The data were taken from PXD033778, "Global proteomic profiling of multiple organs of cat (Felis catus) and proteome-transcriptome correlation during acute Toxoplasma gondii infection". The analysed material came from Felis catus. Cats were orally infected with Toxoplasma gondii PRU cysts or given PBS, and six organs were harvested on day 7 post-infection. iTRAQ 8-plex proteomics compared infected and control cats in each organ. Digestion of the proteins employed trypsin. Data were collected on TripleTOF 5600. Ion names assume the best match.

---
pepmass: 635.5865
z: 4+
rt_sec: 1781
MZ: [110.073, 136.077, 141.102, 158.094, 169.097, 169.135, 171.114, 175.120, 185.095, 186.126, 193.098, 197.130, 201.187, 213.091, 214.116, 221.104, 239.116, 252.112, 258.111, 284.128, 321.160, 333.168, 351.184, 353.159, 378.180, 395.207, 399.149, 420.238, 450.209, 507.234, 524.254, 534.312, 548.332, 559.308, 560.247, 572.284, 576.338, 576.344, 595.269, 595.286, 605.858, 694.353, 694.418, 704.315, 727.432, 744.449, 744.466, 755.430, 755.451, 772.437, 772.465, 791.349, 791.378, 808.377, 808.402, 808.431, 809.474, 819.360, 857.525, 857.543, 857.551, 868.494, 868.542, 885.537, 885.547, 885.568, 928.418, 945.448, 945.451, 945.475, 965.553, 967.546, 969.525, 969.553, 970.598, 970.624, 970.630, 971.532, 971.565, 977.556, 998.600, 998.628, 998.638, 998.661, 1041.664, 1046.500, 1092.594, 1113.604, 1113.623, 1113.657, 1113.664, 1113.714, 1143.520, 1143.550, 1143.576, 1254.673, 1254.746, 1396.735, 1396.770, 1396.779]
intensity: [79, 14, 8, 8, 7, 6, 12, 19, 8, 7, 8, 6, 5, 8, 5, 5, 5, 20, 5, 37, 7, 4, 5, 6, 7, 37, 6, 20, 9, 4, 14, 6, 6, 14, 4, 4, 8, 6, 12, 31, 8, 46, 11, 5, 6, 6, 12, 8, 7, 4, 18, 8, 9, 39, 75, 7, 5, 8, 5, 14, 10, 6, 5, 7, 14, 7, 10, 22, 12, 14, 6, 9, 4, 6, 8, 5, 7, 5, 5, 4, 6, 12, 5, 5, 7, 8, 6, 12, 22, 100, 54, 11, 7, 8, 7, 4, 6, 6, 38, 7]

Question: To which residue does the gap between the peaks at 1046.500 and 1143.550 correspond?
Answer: The separation is 97.050, consistent with proline (P) at residue mass 97.053.

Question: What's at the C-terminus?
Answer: That is arginine (R).

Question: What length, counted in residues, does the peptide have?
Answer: The peptide is 20 residues long.

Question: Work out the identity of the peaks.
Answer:
y1 +R: 175.120
y3 +GY: 395.207
y4 +E: 524.254
y5 +A: 595.286
y6 +V: 694.353
y7 +N: 808.402
y8 +H: 945.451
y9 +T: 1046.500
y10 +P: 1143.550
y10 2+: 572.284
b1 +(+304.21)-D: 420.238
b2 +R: 576.338
b4 +PV: 772.465
b5 +I: 885.547
b6 +L: 998.628
b7 +D: 1113.657
b8 2+ +P: 605.858
b10 +AD: 1396.770
y1-NH3: 158.094
y2-NH3: 321.160
y3-NH3: 378.180
y7-NH3: 791.378
y8-NH3: 928.418
b2-NH3: 559.308
b4-NH3: 755.430
b7-H2O 2+: 548.332
a4: 744.466
a5: 857.551
a6: 970.630
PA-CO internal: 141.102
PA internal: 169.097
PV-CO internal: 169.135
VA internal: 171.114
PV internal: 197.130
TH-H2O internal: 221.104
TH internal: 239.116
AEG internal: 258.111
THN internal: 353.159
DPAD internal: 399.149
PTHN internal: 450.209
Imm-H: 110.073
Imm-Y: 136.077

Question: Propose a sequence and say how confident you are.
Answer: (+304.21)-DRPVILDPADPTHNVAEGYR
Confidence in the match: almost certain, 99%